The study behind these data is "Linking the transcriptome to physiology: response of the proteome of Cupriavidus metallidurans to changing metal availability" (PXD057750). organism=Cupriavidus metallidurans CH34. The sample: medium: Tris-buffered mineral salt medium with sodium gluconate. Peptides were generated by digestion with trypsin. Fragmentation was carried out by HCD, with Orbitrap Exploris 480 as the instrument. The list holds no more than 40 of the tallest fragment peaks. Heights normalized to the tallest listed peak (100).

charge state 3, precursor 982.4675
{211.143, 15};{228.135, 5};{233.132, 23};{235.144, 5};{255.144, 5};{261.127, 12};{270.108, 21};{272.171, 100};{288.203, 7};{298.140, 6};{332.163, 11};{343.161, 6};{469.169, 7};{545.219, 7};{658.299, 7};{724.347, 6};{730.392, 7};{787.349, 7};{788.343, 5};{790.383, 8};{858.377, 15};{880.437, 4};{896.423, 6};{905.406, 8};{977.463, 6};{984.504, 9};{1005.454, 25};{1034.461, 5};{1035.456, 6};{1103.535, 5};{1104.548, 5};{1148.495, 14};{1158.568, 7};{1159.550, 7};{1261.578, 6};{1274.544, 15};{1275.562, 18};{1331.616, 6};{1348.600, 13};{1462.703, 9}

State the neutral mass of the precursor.
The m/z less the proton mass (1.00728), all multiplied by 3, is 2944.381 Da.

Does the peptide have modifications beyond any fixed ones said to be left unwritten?
The answer is no.

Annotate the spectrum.
internal PI: 211.143
internal LN: 228.135
y2-NH3+: 255.144
internal PGD: 270.108
y2+: 272.171
b4+: 545.219
b5+: 658.299
b6+: 787.349
y6+: 790.383
b7+: 858.377
y7+: 905.406
b8+: 1005.454
y8+: 1034.461
y9+: 1148.495
y10+: 1261.578
b11+: 1274.544
y11+: 1348.600

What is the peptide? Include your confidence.
MFEHIEAFPGDPILSLNEDFQQDPR
How sure: confident

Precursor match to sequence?
Referenced to the computed m/z of 982.4640, the error is +3.6 ppm.

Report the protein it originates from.
Tyrosine aminotransferase, tyrosine-repressible, PLP-dependent (tyrB, Q1LDI7), residues 1 to 25.

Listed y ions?
y2, y6, y7, y8, y9, y10 and y11.